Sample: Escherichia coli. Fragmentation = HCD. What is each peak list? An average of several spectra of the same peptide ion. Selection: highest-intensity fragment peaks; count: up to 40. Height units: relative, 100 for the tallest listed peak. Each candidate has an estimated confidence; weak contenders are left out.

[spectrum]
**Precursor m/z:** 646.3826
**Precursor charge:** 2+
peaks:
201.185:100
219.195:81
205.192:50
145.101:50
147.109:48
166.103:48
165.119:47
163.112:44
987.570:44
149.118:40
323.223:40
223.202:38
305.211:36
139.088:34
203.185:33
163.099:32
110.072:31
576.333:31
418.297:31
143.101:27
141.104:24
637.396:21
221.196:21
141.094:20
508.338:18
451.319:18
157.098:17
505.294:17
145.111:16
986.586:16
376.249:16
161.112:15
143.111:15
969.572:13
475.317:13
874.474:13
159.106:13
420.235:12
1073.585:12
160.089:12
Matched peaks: 305.211 = whole tag, 110.072 = Imm-H, 418.297 = b(1), 508.338 = y(2), 451.319 = y(1), 475.317 = b(2), 874.474 = y(6)
Putative peptide: (itraq8)-LGHGDGK(itraq8)
Certainty: fairly confident, 90%
Modified residues: an iTRAQ 8-plex tag on the N-terminus and an iTRAQ 8-plex tag on K7
Matched intensity: 13%
Residues whose order the peaks leave open: H3-D5